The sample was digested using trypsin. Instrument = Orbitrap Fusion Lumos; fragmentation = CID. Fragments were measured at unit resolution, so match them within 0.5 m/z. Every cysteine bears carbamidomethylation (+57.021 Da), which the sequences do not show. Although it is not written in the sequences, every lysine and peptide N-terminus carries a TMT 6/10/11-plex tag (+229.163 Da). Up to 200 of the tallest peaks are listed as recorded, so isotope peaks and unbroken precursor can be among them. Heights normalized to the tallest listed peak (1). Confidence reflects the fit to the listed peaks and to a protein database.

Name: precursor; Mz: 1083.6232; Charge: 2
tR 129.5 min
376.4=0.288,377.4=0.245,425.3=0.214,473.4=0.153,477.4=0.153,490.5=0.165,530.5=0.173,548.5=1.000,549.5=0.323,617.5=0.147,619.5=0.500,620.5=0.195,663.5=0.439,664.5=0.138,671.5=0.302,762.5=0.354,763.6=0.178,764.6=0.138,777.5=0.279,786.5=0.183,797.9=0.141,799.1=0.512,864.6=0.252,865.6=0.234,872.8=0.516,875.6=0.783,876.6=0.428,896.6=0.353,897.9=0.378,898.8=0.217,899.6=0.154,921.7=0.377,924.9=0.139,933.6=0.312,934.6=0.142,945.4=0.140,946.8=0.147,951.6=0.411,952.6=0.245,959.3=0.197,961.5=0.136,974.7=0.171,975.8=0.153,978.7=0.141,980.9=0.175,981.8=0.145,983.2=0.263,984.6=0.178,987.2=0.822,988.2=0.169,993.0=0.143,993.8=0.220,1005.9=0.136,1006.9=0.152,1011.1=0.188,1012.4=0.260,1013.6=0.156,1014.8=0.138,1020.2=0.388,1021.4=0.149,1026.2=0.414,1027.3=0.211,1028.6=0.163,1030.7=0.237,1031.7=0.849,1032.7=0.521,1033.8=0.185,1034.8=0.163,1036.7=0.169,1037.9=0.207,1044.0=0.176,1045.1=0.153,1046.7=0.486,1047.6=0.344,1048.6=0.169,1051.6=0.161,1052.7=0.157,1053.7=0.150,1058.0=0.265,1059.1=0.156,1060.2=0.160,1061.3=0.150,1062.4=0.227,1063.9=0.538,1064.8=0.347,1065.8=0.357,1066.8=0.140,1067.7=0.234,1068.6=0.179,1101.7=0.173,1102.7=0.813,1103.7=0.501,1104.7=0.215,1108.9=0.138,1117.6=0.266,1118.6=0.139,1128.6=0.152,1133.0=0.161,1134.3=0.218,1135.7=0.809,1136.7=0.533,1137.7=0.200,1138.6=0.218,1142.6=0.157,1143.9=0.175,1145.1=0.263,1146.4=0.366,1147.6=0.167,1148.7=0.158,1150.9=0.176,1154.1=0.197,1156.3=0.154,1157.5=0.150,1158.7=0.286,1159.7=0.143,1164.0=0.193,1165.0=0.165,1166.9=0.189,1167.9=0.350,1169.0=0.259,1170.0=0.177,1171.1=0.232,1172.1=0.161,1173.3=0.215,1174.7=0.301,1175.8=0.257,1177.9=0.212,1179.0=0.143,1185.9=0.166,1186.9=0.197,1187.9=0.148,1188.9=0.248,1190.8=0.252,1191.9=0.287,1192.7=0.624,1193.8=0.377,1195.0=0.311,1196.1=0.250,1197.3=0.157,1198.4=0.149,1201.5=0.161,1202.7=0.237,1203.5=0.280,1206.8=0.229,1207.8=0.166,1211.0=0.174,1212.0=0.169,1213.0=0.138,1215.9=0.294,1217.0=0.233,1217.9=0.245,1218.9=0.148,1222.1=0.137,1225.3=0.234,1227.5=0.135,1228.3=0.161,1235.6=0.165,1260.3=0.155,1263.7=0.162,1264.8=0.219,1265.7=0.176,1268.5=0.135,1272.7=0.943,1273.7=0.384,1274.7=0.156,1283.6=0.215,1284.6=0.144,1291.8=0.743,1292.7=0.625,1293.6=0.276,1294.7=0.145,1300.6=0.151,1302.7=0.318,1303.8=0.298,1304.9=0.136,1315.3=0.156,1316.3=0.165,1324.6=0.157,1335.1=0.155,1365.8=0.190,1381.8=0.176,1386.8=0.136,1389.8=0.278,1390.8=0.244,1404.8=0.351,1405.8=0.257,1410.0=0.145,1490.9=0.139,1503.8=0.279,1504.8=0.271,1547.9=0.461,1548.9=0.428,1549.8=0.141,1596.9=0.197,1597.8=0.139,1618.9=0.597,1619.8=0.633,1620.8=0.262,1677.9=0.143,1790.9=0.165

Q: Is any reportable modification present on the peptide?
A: No, none to report.

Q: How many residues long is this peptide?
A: 17 residues in total.

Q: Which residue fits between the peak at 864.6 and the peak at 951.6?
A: It works out to 87.0, which fits serine (S) (residue mass 87.0).

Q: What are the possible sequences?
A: {"FLEGTSSIAGVLVDATK": "almost certain"}

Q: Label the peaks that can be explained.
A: 376.4 [y1], 477.4 [y2], 490.5 [b2], 548.5 [y3], 549.5 [y3 iso1], 619.5 [b3], 620.5 [b3 iso1], 663.5 [y4], 664.5 [y4 iso1], 762.5 [y5], 763.6 [y5 iso1], 777.5 [b5], 864.6 [b6], 875.6 [y6], 876.6 [y6 iso1], 933.6 [b7-H2O], 934.6 [b7-H2O iso1], 951.6 [b7], 952.6 [b7 iso1], 974.7 [y7], 1031.7 [y8], 1032.7 [y8 iso1], 1046.7 [b8-H2O], 1047.6 [b8-H2O iso1], 1102.7 [y9], 1103.7 [y9 iso1], 1135.7 [b9], 1136.7 [b9 iso1], 1174.7 [b10-H2O], 1175.8 [b10-H2O iso1], 1192.7 [b10], 1193.8 [b10 iso1], 1215.9 [y10], 1217.0 [y10 iso1], 1291.8 [b11], 1292.7 [b11 iso1], 1404.8 [b12], 1405.8 [b12 iso1], 1490.9 [y13], 1547.9 [y14], 1548.9 [y14 iso1], 1618.9 [b14], 1619.8 [b14 iso1]

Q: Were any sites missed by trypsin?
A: No missed cleavages.